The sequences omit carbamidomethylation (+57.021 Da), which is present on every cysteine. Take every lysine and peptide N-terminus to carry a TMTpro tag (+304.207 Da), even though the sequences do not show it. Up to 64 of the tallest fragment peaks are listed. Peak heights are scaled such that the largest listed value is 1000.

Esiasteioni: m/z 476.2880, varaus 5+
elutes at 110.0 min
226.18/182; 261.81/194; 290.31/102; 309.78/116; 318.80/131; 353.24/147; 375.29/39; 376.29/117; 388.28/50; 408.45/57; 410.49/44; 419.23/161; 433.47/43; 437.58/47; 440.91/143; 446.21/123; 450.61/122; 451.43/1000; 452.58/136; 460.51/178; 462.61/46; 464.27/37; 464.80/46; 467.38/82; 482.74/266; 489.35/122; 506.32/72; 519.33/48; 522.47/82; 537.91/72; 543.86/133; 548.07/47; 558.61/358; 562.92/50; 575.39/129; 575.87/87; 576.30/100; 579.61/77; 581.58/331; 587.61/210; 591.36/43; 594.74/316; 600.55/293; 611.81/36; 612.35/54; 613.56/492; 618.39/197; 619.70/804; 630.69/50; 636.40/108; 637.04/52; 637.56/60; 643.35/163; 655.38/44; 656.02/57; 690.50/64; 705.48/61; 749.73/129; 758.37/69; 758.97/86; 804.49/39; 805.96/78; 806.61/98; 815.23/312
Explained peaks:
* 451.43 = y1
* 558.61 = y13+++
* 815.23 = b12++
* 600.55 = b3-H2O
* 587.61 = y14+++
* 618.39 = b3
* 261.81 = y2++
* 452.58 = y1 13C
* 318.80 = y4++
* 749.73 = y5 or b11-H2O++
* 489.35 = b2
* 376.29 = b1
* 636.40 = y4
* 290.31 = y3++
* 522.47 = y2
* 467.38 = y7++
* 579.61 = y3
* 705.48 = b4
* 433.47 = y1-H2O
Possible identities:
1. ALESPERPFLAILGGAK (0.99)
Chemical formula: C97[13C]14H183N23[15N]4O29
Calculated monoisotopic mass: 2376.4026 Da
Mass error: +0.4 ppm
Share of listed intensity explained: 41%
Bonds covered: 10 of 16
Protein: Phosphoglycerate kinase 1 (Pgk1, P09411)
Taxon: Mus musculus
Precursor neutral mass: 2376.404 Da
Residues the ladder does not order: P5-L10, A11-I12

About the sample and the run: In terms of species, the sample is from Mus musculus. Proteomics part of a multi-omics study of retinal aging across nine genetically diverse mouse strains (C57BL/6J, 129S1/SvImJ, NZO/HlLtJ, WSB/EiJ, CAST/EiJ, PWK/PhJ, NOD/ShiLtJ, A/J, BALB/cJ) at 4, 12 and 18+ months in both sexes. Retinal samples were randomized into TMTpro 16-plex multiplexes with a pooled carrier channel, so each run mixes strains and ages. Sample details: material: retina; mixed conditions: nine mouse strains at 4, 12 and 18 months, both sexes, plus pooled carrier channel. The peptides result from digestion with trypsin. MS instrument: Orbitrap Eclipse | fragmentation: CID. Fragment masses are of low resolution, good to about 0.5 m/z.